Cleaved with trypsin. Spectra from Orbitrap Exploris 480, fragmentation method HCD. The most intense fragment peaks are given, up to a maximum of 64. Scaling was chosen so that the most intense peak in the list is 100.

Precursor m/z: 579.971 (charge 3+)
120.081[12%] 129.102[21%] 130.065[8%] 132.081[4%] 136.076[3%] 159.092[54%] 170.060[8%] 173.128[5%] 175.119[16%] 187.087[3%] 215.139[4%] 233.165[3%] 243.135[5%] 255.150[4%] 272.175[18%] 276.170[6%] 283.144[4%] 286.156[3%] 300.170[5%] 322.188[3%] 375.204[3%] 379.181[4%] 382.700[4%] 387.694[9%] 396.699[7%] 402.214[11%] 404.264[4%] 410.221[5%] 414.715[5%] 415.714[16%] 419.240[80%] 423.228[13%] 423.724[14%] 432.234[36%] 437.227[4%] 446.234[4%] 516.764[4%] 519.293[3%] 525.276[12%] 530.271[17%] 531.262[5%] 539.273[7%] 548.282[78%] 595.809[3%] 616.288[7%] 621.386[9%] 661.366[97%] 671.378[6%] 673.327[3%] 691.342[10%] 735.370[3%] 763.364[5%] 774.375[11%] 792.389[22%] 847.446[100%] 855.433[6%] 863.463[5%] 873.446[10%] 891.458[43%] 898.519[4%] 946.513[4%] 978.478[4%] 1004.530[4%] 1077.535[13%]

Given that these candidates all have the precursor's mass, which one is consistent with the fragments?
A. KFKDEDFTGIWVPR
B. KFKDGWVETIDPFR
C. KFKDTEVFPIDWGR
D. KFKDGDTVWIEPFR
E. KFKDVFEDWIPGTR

KFKDGDTVWIEPFR (D). The b and y ions that match come to 6 for A, 6 for B, 4 for C, 18 for D and 4 for E.

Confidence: near certain, 99%
Annotation: 120.081 [immonium F] | 159.092 [immonium W] | 175.119 [y1] | 215.139 [internal IE-CO] | 243.135 [internal IE] | 272.175 [internal WI-CO] | 276.170 [b2] | 286.156 [internal VW] | 300.170 [internal WI] | 322.188 [y2] | 387.694 [b7-H2O^2+] | 396.699 [b7^2+] | 402.214 [y3-NH3] | 404.264 [b3] | 415.714 [y6-NH3^2+] | 419.240 [y3] | 437.227 [b8-H2O^2+] | 446.234 [b8^2+] | 519.293 [b4] | 530.271 [y4-H2O] | 531.262 [y4-NH3] | 539.273 [b9^2+] | 548.282 [y4] | 595.809 [b10^2+] | 661.366 [y5] | 673.327 [b6-H2O] | 691.342 [b6] | 774.375 [b7-H2O] | 792.389 [b7] | 847.446 [y6] | 863.463 [a8] | 873.446 [b8-H2O] | 891.458 [b8] | 946.513 [y7] | 1077.535 [b9]